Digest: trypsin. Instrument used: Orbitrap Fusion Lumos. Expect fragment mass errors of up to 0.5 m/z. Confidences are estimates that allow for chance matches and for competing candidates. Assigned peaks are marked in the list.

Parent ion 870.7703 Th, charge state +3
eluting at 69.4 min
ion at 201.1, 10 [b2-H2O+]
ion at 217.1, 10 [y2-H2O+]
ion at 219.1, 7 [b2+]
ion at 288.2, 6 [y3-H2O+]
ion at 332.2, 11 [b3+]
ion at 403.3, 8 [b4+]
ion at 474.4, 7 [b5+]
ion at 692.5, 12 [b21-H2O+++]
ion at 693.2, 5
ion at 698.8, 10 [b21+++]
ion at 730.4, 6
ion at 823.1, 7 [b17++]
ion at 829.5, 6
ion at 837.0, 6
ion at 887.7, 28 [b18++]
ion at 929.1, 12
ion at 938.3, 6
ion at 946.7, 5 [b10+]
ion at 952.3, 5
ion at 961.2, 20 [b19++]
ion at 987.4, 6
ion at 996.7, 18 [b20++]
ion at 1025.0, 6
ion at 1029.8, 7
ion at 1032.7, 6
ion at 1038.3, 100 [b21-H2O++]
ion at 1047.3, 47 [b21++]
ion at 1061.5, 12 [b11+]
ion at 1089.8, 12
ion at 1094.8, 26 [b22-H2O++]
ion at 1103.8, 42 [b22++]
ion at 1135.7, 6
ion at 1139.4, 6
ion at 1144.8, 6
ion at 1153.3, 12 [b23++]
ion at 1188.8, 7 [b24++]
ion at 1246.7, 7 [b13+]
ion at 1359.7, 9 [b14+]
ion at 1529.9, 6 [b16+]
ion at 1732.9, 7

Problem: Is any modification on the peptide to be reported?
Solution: No reportable modification.

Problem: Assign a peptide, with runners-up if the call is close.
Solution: AFLAAGDKDGDGKIGIDEFATLVAES
Reliability: almost certain, 99%

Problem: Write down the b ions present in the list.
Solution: b2, b3, b4, b5, b10, b11, b13, b14, b16, b17, b18, b19, b20, b21, b22, b23 and b24.

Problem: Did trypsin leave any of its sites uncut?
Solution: The chain stayed uncut after K8 and K13, which makes 2.

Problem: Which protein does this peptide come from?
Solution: Parvalbumin (PVALB, A0A6J0T480), residues 85 to 110.